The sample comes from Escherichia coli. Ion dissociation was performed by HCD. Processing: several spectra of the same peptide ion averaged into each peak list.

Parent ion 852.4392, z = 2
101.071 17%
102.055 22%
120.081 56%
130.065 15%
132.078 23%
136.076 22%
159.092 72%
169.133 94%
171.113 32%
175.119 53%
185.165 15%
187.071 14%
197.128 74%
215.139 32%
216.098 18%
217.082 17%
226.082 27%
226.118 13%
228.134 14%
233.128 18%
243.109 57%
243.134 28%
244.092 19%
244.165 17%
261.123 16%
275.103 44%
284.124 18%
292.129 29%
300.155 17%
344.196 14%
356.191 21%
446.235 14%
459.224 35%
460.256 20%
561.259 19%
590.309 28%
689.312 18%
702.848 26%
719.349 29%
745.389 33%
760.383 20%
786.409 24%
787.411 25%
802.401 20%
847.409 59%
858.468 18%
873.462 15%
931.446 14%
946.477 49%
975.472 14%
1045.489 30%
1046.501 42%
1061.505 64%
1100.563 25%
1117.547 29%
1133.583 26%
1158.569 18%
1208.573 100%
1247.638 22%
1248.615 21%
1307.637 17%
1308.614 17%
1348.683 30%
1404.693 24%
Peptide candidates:
  NQLTFNQIALDE(me)AGR (prob. 0.75)
  NQLTFNQIALEEAGR (prob. 0.20)
Matched peaks, taking the likeliest candidate:
y1: 175.119
y4: 446.235
y5: 561.259
y7: 745.389
y8: 858.468
y10: 1100.563
y11: 1247.638
y12: 1348.683
b2: 243.109
b3: 356.191
y14-H2O++: 786.409
b2-NH3: 226.082
int(ALD): 300.155
Imm-Q: 101.071
Imm-F: 120.081